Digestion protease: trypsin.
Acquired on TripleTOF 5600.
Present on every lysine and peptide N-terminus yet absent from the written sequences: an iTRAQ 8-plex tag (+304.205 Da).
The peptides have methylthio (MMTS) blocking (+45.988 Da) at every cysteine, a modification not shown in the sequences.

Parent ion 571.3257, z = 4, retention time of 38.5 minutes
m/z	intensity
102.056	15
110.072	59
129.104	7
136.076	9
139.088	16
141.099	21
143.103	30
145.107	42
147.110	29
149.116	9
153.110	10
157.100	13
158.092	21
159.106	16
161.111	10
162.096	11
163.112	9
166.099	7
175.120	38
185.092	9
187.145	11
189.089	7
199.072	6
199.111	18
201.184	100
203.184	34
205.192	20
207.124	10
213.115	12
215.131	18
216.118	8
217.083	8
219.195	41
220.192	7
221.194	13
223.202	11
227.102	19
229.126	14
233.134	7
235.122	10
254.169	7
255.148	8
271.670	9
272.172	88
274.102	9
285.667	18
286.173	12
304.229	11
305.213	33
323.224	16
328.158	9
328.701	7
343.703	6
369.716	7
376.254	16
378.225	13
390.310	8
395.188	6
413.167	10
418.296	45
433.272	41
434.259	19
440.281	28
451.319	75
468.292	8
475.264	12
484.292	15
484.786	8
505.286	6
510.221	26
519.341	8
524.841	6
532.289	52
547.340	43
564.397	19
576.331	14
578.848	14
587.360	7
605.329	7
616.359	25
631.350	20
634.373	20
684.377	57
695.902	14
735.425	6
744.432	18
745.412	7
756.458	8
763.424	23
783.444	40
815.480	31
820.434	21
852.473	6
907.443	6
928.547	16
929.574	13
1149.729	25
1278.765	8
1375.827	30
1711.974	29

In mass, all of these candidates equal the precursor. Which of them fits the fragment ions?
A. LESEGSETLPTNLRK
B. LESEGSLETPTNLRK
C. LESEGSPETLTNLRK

Choose C, LESEGSPETLTNLRK. A count of matched b and y ions gives 8 for A, 8 for B and 11 for C.

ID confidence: very strong, 98%
Matched peaks: 102.056 -> Imm-E, 305.213 -> intact tag, 390.310 -> a1, 418.296 -> b1, 451.319 -> y1, 468.292 -> y5(2+), 519.341 -> a2, 524.841 -> y6(2+), 547.340 -> b2, 616.359 -> b3-H2O, 634.373 -> b3, 735.425 -> a4, 745.412 -> b4-H2O, 763.424 -> b4, 820.434 -> b5, 1149.729 -> y7, 1278.765 -> y8, 1375.827 -> y9